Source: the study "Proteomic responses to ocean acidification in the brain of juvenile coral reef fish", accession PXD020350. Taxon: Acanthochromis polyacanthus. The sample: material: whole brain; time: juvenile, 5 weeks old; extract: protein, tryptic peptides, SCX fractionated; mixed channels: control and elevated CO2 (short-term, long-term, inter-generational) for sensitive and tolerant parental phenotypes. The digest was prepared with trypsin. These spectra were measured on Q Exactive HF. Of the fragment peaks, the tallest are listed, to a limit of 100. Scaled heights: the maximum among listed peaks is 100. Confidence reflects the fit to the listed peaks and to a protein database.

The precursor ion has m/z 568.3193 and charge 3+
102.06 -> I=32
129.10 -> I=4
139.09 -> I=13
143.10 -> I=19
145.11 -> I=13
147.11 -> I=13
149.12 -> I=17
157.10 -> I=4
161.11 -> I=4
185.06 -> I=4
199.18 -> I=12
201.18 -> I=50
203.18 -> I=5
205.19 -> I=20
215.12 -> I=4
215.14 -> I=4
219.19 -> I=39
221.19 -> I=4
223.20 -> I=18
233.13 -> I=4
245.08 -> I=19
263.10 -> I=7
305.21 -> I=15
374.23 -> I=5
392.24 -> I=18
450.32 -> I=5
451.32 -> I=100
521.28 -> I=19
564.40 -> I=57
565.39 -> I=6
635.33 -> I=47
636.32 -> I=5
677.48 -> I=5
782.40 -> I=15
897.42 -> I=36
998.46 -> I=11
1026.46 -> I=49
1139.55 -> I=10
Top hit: (itraq8)-SENFDELLK(itraq8) [very strong, 99%]
PTMs: an iTRAQ 8-plex tag on the N-terminus and an iTRAQ 8-plex tag on K9; Calculated mass: 1701.9399 Da; Precursor error: -2.2 ppm; Intensity explained: 58%; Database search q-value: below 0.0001; Observed mass: 1701.936 Da
Peak labels: 102.06 (immonium E), 245.08 (int(DE)), 263.10 (int(FD)), 392.24 (b1), 451.32 (y1), 521.28 (b2), 564.40 (y2), 635.33 (b3), 677.48 (y3), 782.40 (b4), 897.42 (b5), 1026.46 (b6), 1139.55 (b7)